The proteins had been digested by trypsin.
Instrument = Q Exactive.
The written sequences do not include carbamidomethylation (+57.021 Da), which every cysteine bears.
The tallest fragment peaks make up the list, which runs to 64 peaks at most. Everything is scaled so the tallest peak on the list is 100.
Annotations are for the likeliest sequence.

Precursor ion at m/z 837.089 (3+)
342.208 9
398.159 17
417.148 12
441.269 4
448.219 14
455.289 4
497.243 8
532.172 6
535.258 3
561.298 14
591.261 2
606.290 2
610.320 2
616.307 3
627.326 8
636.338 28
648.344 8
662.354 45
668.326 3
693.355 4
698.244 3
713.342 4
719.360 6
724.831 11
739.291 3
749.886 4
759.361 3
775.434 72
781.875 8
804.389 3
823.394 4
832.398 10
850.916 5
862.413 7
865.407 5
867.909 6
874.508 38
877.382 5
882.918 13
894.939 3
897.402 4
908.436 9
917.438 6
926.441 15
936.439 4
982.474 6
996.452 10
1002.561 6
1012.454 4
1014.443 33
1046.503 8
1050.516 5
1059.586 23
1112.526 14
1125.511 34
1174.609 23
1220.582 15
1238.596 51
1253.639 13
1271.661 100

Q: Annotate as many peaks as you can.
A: 448.219 is y4, 561.298 is y5, 591.261 is b6, 610.320 is int. PDGQVI, 627.326 is y12-H2O^2+, 636.338 is y12^2+, 662.354 is y6, 668.326 is b12^2+, 719.360 is b7, 775.434 is y7, 867.909 is b16^2+, 874.508 is y8, 996.452 is b9, 1002.561 is y9, 1059.586 is y10, 1125.511 is b10, 1174.609 is y11, 1220.582 is b11-H2O, 1238.596 is b11, 1253.639 is y12-H2O, 1271.661 is y12

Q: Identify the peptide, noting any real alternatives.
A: TSSSVEKNYELPDGQVITIGSER (confidence 99%)